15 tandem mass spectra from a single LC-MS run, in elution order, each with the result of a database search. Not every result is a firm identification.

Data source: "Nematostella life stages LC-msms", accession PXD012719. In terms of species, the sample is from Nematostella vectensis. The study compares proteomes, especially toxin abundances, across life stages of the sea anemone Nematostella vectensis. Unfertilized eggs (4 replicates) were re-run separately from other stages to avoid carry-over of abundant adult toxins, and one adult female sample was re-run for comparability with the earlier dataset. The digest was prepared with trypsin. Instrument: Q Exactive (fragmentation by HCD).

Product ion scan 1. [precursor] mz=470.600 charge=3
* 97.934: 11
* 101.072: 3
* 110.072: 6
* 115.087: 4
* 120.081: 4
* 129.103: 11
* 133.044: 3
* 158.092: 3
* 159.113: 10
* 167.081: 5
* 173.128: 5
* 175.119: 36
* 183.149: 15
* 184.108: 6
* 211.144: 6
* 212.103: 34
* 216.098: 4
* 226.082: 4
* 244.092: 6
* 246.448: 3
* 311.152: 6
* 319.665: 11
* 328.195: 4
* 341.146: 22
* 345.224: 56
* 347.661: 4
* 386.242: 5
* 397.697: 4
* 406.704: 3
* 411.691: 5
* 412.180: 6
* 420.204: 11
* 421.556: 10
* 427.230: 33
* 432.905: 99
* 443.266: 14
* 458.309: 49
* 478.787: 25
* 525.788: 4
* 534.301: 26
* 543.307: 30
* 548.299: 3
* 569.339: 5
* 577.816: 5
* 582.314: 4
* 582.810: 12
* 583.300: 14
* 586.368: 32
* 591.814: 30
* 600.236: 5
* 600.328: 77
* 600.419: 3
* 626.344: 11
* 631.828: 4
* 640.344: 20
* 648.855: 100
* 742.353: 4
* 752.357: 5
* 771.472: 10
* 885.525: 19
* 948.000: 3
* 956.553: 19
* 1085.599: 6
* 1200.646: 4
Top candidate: IPNEANK(+57.02)QIGLR - 90%
Fragment ions: 101.072 is imm Q | 158.092 is y1-NH3 | 175.119 is y1 | 183.149 is a2 | 184.108 is int. PN-CO | 211.144 is b2 | 212.103 is int. PN | 216.098 is int. NE-CO | 226.082 is int. NE-H2O | 244.092 is int. NE | 328.195 is y3-NH3 | 341.146 is int. PNE | 345.224 is y3 | 386.242 is y6^2 | 412.180 is int. PNEA | 432.905 is y11^3 | 443.266 is y7^2 | 458.309 is y4 | 478.787 is y8^2 | 534.301 is y9-H2O^2 | 543.307 is y9^2 | 569.339 is y5-NH3 | 586.368 is y5 | 591.814 is y10-NH3^2 | 600.328 is y10^2 | 640.344 is y11-NH3^2 | 648.855 is y11^2 | 771.472 is y6 | 885.525 is y7 | 956.553 is y8 | 1085.599 is y9

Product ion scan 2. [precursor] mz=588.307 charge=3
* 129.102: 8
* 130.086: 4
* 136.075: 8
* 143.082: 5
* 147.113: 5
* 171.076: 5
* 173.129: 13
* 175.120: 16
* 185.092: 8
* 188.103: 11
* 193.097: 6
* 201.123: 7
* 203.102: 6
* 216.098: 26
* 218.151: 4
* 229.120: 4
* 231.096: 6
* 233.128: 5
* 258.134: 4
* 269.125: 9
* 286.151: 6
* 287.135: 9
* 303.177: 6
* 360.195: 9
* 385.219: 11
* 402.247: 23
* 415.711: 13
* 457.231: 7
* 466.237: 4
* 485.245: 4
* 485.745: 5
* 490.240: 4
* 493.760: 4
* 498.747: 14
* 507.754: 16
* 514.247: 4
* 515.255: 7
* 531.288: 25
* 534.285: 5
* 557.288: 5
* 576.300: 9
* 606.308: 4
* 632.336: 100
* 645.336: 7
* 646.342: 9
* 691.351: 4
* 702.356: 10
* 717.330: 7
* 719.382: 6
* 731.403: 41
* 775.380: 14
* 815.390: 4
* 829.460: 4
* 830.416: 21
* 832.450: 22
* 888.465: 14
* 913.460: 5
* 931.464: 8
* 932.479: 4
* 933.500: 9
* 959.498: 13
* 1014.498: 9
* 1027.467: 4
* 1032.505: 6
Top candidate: unidentified

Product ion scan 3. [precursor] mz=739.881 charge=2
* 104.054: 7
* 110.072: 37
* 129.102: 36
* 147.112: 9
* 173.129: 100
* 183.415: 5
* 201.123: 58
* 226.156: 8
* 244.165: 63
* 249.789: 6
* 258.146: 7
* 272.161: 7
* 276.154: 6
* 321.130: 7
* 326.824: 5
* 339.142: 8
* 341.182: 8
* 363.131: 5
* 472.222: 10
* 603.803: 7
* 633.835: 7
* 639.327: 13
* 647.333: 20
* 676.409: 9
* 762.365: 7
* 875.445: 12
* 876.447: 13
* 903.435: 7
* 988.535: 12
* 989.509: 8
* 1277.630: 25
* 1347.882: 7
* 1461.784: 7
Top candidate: TVASMIIDKNEEK at M+1 - 99%
Fragment ions: 104.054 is imm M | 129.102 is y1-H2O | 147.112 is y1 | 173.129 is a2 | 201.123 is b2 | 244.165 is a3 | 258.146 is y2-H2O | 272.161 is b3 | 276.154 is y2 | 341.182 is b4-H2O | 472.222 is b5-H2O | 603.803 is y10^2 | 639.327 is y11^2 | 647.333 is y5 | 762.365 is y6 | 875.445 is y7 | 876.447 is y7 isotope | 988.535 is y8 | 1277.630 is y11

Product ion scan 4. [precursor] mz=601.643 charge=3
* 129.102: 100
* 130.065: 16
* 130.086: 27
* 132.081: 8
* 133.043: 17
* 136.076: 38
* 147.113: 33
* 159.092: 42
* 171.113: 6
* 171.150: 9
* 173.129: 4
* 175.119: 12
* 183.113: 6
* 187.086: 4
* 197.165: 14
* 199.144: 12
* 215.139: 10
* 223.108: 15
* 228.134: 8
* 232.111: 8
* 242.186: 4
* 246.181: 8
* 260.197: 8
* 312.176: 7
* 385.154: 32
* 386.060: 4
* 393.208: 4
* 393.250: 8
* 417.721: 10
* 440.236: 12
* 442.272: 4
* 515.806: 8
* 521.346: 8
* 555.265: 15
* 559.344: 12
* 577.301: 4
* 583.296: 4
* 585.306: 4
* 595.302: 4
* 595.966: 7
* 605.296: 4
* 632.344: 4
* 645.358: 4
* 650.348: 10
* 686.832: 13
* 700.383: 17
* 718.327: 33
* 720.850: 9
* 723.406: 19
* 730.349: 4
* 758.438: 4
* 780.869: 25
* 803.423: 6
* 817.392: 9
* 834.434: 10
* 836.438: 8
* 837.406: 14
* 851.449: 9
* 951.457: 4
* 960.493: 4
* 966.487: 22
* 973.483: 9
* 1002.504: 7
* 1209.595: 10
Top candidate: KITSYGWDQSDKFVK at M+1 - 99%
Fragment ions: 129.102 is y1-H2O | 130.086 is y1-NH3 | 136.076 is imm Y | 147.113 is y1 | 159.092 is imm W | 215.139 is int. IT | 242.186 is b2 | 246.181 is y2 | 393.250 is y3 | 417.721 is y7-NH3^2 | 521.346 is y4 | 595.302 is prec-H2O^3 | 605.296 is y10^2 | 632.344 is b6-H2O | 650.348 is b6 | 686.832 is y11^2 | 723.406 is y6 | 730.349 is y12^2 | 780.869 is y13^2 | 834.434 is y7-NH3 | 836.438 is b7 | 837.406 is y14^2 | 851.449 is y7 | 951.457 is b8 | 966.487 is y8 | 1209.595 is y10

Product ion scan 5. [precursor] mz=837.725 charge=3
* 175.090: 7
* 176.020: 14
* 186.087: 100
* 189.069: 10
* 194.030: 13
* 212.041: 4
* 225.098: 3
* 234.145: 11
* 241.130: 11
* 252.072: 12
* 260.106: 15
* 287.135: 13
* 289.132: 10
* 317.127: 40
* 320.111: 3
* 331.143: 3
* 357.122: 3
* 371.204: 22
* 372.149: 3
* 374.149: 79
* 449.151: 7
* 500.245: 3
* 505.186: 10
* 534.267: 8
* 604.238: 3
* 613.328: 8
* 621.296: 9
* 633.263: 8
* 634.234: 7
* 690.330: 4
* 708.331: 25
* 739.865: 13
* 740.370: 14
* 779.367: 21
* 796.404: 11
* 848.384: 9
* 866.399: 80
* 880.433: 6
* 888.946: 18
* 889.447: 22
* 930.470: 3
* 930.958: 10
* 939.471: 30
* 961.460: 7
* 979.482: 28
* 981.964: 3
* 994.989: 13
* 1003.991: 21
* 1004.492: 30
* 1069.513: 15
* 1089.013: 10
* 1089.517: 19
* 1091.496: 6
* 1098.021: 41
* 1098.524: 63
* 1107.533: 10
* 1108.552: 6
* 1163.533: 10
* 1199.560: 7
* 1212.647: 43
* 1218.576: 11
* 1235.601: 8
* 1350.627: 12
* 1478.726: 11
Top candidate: (+43.01)-AAMGMETGQIKDQQISASSYHSK - 90%
Fragment ions: 186.087 is b2 | 189.069 is int. MG | 225.098 is int. HS | 234.145 is y2 | 260.106 is int. AMG | 287.135 is int. TGQ | 289.132 is a3 | 317.127 is b3 | 320.111 is int. MGM | 371.204 is y3 | 372.149 is int. DQQ | 374.149 is b4 | 449.151 is int. MGME | 500.245 is int. KDQQ | 505.186 is b5 | 534.267 is y4 | 621.296 is y5 | 634.234 is b6 | 708.331 is y6 | 739.865 is y13^2 | 740.370 is y13^2 isotope | 779.367 is y7 | 796.404 is y14^2 | 848.384 is y8-H2O | 866.399 is y8 | 880.433 is y16-NH3^2 | 888.946 is y16^2 | 889.447 is y16^2 isotope | 930.470 is y17-H2O^2 | 930.958 is y17-NH3^2 | 939.471 is y17^2 | 979.482 is y9 | 994.989 is y18-H2O^2 | 1003.991 is y18^2 | 1004.492 is y18^2 isotope | 1069.513 is y19^2 | 1089.013 is y20-H2O^2 | 1089.517 is y20-H2O^2 isotope | 1098.021 is y20^2 | 1098.524 is y20^2 isotope | 1107.533 is y10 | 1163.533 is y21^2 | 1218.576 is y11-NH3 | 1235.601 is y11 | 1350.627 is y12 | 1478.726 is y13

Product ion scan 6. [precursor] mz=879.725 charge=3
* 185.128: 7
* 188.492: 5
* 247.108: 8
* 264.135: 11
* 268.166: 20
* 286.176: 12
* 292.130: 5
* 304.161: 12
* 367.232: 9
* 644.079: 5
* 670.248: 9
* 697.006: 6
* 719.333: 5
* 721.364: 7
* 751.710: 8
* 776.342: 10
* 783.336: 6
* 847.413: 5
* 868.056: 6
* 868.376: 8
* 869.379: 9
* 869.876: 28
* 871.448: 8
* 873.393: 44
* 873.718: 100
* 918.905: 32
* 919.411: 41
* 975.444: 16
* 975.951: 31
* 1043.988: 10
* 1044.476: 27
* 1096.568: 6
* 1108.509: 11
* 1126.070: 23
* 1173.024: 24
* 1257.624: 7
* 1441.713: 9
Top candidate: QYEEHLVADREFWENQEEER at M+1 - 90%
Fragment ions: 264.135 is a2 | 292.130 is b2 | 304.161 is y2 | 670.248 is b5-NH3 | 776.342 is y11^2 | 783.336 is b6-NH3 | 869.379 is y13^2 | 869.876 is y13^2 isotope | 873.393 is prec-H2O^3 | 873.718 is prec-NH3^3 | 918.905 is y14^2 | 919.411 is y14^2 isotope | 975.444 is y15^2 | 975.951 is y15^2 isotope | 1043.988 is y16^2 | 1108.509 is y17^2 | 1173.024 is y18^2

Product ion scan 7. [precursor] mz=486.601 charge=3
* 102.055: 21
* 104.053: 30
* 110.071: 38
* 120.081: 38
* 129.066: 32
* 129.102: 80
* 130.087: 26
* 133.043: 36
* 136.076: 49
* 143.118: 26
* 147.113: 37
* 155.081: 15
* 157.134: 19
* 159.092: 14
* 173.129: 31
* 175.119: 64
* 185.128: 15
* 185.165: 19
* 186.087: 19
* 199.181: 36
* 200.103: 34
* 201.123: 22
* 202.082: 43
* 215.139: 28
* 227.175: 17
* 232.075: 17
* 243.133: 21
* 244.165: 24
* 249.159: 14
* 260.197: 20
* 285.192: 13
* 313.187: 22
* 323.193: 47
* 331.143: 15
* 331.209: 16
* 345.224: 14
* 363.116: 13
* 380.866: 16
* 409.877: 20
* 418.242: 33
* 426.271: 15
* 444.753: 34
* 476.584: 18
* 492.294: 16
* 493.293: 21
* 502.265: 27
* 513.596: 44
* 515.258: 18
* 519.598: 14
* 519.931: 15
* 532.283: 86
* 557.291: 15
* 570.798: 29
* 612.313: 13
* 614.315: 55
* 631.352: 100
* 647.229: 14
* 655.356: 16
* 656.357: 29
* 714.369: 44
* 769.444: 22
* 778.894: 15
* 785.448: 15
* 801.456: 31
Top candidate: not identified

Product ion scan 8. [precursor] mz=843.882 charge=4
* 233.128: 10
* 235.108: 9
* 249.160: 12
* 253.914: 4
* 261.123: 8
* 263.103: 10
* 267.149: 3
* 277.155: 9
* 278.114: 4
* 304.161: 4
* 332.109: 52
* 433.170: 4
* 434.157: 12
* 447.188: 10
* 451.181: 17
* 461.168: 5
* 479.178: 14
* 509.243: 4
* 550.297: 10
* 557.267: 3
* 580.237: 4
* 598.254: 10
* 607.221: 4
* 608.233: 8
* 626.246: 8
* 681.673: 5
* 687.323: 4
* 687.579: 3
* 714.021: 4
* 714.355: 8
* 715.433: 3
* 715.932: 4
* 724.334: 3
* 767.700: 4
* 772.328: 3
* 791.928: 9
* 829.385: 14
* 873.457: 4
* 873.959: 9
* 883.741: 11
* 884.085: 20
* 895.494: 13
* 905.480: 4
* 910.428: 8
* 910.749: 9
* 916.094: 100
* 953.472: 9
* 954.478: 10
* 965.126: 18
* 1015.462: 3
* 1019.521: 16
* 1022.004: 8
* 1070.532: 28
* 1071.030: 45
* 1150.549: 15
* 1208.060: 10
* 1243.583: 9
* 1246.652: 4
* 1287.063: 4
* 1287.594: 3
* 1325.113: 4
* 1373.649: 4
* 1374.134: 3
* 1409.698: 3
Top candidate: TDDFFPYADC(+57.02)PHC(+57.02)YWTGYFTSRPALKR at M+1 - 90%
Fragment ions: 233.128 is int. PY-CO | 235.108 is int. YA | 261.123 is int. PY | 263.103 is int. DF | 332.109 is b3 | 447.188 is int. PYAD | 451.181 is a4 | 461.168 is b4-H2O | 479.178 is b4 | 598.254 is a5 | 607.221 is int. PYADC(+57.02) | 608.233 is b5-H2O | 626.246 is b5 | 681.673 is y16^3 | 714.021 is y17^3 | 714.355 is y17^3 isotope | 791.928 is y13^2 | 829.385 is y20^3 | 873.457 is y14^2 | 873.959 is y14^2 isotope | 883.741 is y21^3 | 916.094 is y22^3 | 953.472 is y15^2 | 965.126 is y23^3 | 1022.004 is y16^2 | 1070.532 is y17^2 | 1071.030 is y17^2 isotope | 1150.549 is y18^2 | 1208.060 is y19^2 | 1243.583 is y20^2 | 1325.113 is y21^2 | 1373.649 is y22^2

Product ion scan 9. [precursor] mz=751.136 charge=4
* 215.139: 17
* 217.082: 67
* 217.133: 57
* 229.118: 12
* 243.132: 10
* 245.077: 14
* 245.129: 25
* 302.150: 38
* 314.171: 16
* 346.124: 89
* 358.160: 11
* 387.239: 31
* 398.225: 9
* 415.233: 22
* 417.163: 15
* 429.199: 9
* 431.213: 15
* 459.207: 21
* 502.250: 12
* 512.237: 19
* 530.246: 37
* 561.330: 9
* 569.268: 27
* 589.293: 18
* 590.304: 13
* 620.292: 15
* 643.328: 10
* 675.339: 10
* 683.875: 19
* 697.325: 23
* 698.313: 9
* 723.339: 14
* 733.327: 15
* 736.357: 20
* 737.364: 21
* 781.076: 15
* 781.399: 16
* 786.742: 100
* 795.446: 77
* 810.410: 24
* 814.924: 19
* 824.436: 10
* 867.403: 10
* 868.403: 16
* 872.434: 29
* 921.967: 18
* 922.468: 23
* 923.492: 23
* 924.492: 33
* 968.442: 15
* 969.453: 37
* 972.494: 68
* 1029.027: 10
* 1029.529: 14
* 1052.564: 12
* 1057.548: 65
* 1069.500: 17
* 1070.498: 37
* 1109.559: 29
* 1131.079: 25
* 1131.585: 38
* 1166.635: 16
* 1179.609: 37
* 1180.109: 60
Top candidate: TDEIAIPFGITVDFDTVNKEPHTATLR at M+1 - 99%
Fragment ions: 215.139 is int. IT | 217.082 is b2 | 217.133 is int. PF-CO | 243.132 is int. EI | 245.077 is int. DE | 245.129 is int. PF | 302.150 is int. PFG | 314.171 is int. EIA | 346.124 is b3 | 358.160 is int. DEI | 398.225 is y7^2 | 415.233 is int. IPFG | 429.199 is int. DEIA | 431.213 is a4 | 459.207 is b4 | 502.250 is a5 | 512.237 is b5-H2O | 530.246 is b5 | 561.330 is y5 | 643.328 is b6 | 683.875 is y12^2 | 786.742 is y21^3 | 795.446 is y7 | 814.924 is y14^2 | 824.436 is y22^3 | 872.434 is y15^2 | 921.967 is y16^2 | 922.468 is y16^2 isotope | 924.492 is y8 | 972.494 is y17^2 | 1029.027 is y18^2 | 1029.529 is y18^2 isotope | 1057.548 is b10 | 1131.079 is y20^2 | 1131.585 is y20^2 isotope | 1166.635 is y10 | 1179.609 is y21^2 | 1180.109 is y21^2 isotope

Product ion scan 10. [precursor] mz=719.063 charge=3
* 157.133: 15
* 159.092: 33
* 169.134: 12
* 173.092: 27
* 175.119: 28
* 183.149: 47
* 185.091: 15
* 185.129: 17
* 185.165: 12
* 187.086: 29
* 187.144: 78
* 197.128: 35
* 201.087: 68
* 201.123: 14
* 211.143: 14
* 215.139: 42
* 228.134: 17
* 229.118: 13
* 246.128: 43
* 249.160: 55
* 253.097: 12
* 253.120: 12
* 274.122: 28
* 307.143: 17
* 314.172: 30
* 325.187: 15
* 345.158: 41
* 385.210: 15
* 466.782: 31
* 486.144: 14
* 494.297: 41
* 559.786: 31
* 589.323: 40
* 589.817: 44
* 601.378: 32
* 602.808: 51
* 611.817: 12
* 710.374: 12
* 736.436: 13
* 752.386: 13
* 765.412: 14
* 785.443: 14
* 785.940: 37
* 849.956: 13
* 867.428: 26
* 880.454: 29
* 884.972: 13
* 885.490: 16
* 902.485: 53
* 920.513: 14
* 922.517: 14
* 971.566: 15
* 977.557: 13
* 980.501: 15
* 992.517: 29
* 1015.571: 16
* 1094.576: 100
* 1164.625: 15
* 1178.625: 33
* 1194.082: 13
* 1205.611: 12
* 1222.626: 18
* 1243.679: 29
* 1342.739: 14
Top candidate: AEIAAQGGLVDLIWDGQLKR at M+2 - 95%
Fragment ions: 159.092 is imm W | 173.092 is a2 | 175.119 is y1 | 201.087 is b2 | 228.134 is int. GGL | 314.172 is b3 | 385.210 is b4 | 601.378 is y5 | 785.443 is y14^2 | 785.940 is y14^2 isotope | 902.485 is y7 | 920.513 is y17^2 | 1015.571 is y8 | 1243.679 is y10 | 1342.739 is y11

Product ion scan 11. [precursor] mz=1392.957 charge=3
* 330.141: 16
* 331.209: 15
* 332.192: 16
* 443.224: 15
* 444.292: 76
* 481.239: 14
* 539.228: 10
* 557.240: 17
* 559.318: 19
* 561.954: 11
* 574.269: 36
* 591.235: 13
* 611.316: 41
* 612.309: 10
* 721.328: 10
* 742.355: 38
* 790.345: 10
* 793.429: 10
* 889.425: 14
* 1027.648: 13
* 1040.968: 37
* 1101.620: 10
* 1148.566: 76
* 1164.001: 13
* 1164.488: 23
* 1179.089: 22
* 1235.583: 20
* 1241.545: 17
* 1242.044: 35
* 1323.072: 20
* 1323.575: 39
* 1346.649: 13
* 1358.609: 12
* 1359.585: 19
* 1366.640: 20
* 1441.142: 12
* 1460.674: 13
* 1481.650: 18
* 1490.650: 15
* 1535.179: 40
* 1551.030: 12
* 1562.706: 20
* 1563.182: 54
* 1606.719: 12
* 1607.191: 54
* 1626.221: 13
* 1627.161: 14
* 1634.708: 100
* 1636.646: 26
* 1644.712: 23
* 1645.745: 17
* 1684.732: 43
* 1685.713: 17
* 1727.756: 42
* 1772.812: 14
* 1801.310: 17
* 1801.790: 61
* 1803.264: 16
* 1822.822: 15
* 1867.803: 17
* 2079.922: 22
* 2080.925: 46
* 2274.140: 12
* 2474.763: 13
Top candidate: LSNQMFSVGSGSTYAYGVMDSGYKYDMSPEEAYDLGVR at M+2 - 99%
Fragment ions: 330.141 is int. SNQ | 331.209 is y3 | 443.224 is b4 | 444.292 is y4 | 557.240 is b5-NH3 | 559.318 is y5 | 574.269 is b5 | 721.328 is b6 | 790.345 is b7-H2O | 793.429 is y7 | 889.425 is b8-H2O | 1148.566 is y10 | 1235.583 is y11 | 1241.545 is y22^2 | 1242.044 is y22^2 isotope | 1323.072 is y23^2 | 1323.575 is y23^2 isotope | 1358.609 is y24^2 | 1366.640 is y12 | 1481.650 is y13 | 1490.650 is y26^2 | 1562.706 is y28^2 | 1626.221 is y30-NH3^2 | 1627.161 is b30^2 | 1634.708 is y30^2 | 1644.712 is y14 | 1727.756 is y32^2 | 1772.812 is y15 | 1801.310 is y33^2 | 2079.922 is y18 | 2080.925 is y18 isotope

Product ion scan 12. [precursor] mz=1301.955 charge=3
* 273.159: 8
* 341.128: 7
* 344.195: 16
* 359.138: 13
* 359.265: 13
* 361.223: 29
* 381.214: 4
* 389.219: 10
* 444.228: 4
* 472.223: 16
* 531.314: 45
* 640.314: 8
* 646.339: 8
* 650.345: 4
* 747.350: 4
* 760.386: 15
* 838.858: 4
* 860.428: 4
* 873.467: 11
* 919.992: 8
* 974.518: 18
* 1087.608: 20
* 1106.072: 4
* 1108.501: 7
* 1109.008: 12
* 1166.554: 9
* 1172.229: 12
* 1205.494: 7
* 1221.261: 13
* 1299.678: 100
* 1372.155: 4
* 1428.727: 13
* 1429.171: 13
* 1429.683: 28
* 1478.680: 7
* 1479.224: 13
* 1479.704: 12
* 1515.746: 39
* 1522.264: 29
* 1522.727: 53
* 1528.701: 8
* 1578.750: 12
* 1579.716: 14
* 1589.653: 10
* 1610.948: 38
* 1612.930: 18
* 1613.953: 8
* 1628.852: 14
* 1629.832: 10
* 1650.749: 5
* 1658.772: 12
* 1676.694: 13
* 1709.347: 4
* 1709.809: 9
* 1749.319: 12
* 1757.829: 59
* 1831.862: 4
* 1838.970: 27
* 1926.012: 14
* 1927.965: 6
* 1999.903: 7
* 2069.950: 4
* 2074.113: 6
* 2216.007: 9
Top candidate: GIAFPTC(+57.02)ISVN(+0.98)NC(+57.02)VC(+57.02)HFSPLLSEPDITLNDGDLVK - 65% / GIAFPTC(+57.02)ISVNN(+0.98)C(+57.02)VC(+57.02)HFSPLLSEPDITLNDGDLVK - 25%
These differ only in where the modification sits.
Fragment ions for the first candidate: 341.128 is int. PTC(+57.02)-H2O | 359.138 is int. PTC(+57.02) | 359.265 is y3 | 361.223 is a4 | 389.219 is b4 | 472.223 is int. PTC(+57.02)I | 531.314 is y5 | 646.339 is y6 | 650.345 is y12^2 | 747.350 is b7 | 760.386 is y7 | 860.428 is b8 | 873.467 is y8 | 919.992 is y17^2 | 974.518 is y9 | 1087.608 is y10 | 1299.678 is y12 | 1372.155 is y24^2 | 1428.727 is y13 | 1429.683 is y25^2 | 1479.224 is y26^2 | 1515.746 is y14 | 1522.727 is y27^2 | 1628.852 is y15 | 1650.749 is y29-NH3^2 | 1709.809 is y30^2 | 1749.319 is y31-H2O^2 | 1831.862 is y32^2 | 1838.970 is y17 | 1926.012 is y18

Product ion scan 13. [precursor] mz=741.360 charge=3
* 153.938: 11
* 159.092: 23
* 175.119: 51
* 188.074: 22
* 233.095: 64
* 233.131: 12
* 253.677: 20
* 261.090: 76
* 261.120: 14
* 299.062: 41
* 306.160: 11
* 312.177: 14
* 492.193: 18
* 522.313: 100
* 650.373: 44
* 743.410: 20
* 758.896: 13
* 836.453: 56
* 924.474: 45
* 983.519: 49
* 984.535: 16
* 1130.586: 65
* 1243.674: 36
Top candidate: MENPYAC(+57.02)LLFFWQPLHR - 99%
Fragment ions: 159.092 is imm W | 175.119 is y1 | 233.095 is a2 | 261.090 is b2 | 312.177 is y2 | 492.193 is int. PYAC(+57.02) | 522.313 is y4 | 650.373 is y5 | 758.896 is y11^2 | 836.453 is y6 | 924.474 is y14^2 | 983.519 is y7 | 1130.586 is y8 | 1243.674 is y9

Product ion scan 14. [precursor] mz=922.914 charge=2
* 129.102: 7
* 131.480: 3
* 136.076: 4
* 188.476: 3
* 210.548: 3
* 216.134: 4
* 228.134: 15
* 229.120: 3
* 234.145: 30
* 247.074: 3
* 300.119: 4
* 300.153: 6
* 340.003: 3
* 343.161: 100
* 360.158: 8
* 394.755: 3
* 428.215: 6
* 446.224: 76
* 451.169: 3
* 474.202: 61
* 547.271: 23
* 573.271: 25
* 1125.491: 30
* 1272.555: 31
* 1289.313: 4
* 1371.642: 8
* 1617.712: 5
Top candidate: (+43.01)-ALDMVFGMDQFTPDSK - 85%
Fragment ions: 129.102 is y1-H2O | 216.134 is y2-H2O | 228.134 is b2 | 229.120 is int. LD | 234.145 is y2 | 247.074 is int. DM | 300.119 is int. PDS | 343.161 is b3 | 360.158 is int. LDM | 428.215 is y4-H2O | 446.224 is y4 | 474.202 is b4 | 547.271 is y5 | 573.271 is b5 | 1125.491 is y10 | 1272.555 is y11

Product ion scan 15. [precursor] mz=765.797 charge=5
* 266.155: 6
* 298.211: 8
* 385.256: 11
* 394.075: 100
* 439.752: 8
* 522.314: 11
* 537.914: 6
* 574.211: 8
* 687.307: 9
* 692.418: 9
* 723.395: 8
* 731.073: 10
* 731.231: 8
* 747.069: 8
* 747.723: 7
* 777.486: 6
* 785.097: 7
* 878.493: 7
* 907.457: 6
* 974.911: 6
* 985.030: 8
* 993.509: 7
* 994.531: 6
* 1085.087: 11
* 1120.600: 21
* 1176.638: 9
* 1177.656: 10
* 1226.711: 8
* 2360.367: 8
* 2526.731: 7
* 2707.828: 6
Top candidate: SQDNEIGDGTTGVVVLAGALLEHAEQ(+0.98)LLDWGIHPIR - 45% / SQDNEIGDGTTGVVVLAGALLEHAEQLLDWGIHPIR at M+1 - 30%
A deamidated peptide is hard to tell from a heavier isotope of the unmodified one.
Fragment ions for the first candidate: 298.211 is int. VVV | 385.256 is y3 | 439.752 is y7^2 | 522.314 is y4 | 574.211 is b5 | 687.307 is b6 | 692.418 is y6 | 785.097 is y21^3 | 878.493 is y7 | 993.509 is y8 | 1085.087 is y19^2 | 1120.600 is y20^2